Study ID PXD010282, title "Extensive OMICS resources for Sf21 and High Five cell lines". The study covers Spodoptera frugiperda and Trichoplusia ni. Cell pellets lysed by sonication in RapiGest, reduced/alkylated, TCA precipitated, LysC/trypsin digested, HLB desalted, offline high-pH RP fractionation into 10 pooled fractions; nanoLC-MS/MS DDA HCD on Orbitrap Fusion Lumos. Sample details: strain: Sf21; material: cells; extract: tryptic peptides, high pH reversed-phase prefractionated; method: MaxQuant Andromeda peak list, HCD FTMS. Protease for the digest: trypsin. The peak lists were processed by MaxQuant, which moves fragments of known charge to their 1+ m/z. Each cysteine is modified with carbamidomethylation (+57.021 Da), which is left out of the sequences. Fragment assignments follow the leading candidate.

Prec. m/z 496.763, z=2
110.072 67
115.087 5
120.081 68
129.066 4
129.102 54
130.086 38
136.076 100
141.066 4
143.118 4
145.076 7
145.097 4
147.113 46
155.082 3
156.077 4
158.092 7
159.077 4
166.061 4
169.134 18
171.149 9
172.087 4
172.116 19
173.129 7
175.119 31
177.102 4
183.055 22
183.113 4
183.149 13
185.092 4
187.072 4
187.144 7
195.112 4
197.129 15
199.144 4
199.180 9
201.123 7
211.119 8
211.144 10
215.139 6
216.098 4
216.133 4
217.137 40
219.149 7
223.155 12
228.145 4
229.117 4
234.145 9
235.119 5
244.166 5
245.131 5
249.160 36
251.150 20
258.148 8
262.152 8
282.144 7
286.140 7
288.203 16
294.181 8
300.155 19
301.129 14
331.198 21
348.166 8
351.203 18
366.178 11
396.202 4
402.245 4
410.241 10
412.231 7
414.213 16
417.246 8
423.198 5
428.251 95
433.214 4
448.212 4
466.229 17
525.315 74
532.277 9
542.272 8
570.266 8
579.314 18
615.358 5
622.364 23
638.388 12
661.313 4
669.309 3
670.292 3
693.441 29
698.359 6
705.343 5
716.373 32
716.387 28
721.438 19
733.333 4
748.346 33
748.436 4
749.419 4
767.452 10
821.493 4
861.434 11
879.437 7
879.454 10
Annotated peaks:
ion	m/z
immonium Y	136.076
immonium F	120.081
immonium H	110.072
y1-18	129.102
y1	147.113
y1-17	130.086
a2	249.160
y6	716.373
y3	351.203
y5	579.314
y4	466.229
b3	414.213
internal HLD	366.178
y2	294.181
y7	879.437
internal LDG	286.140
y6-18	698.359
internal HLDG	423.198
b3-18	396.202
Sequences that fit:
1. LYHLDGFK [99%]
Modified residues: none
Molecular formula: C48H69N11O12
Calculated monoisotopic mass: 991.5127 Da
Explained intensity: 38%
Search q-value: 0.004
Observed mass: 991.511 Da
Residues the ladder does not order: none